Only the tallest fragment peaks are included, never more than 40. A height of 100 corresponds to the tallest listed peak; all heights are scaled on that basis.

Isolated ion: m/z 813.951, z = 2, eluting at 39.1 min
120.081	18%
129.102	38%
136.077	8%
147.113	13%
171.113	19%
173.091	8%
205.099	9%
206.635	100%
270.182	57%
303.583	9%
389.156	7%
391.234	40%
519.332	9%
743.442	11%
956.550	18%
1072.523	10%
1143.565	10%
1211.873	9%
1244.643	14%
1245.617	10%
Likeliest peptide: IGVITAYNEFKPFK
P(correct): 0.99
PTMs: none; Elemental formula: C79H119N17O20; Calculated monoisotopic mass: 1625.8817 Da; Share of listed intensity explained: 53%; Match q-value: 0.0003; Measured neutral mass: 1625.887 Da; Order taken from the database: I1-G2, T5-F10, P12-F13
Fragment assignments: imm(F) 120.081, y(1)-H2O 129.102, imm(Y) 136.077, y(1) 147.113, b(2) 171.113, int TA 173.091, b(3) 270.182, y(3) 391.234, y(4) 519.332, y(10) 1244.643

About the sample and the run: Sample: Pyrococcus furiosus. Structure-function study of archaeal RNA polymerase and Spt4/5 in Pyrococcus furiosus. Affinity purification-mass spectrometry compared His-tagged RNA polymerase (rpoD-tagged strain) pulldowns with a His-tag-only control strain to identify interacting proteins, four replicates each. Sample details: material: His-tag affinity eluate from cell lysate; genotype: His-tagged rpoD (RNA polymerase subunit D); treatment: pulldown bait: His-tagged RNA polymerase; time: 12 hours growth; medium: half-strength SME with yeast extract, peptone, pyruvate; setting: 95 °C, anaerobic. For digestion, trypsin was used. The mass spectrometer used for acquisition was Q Exactive HF.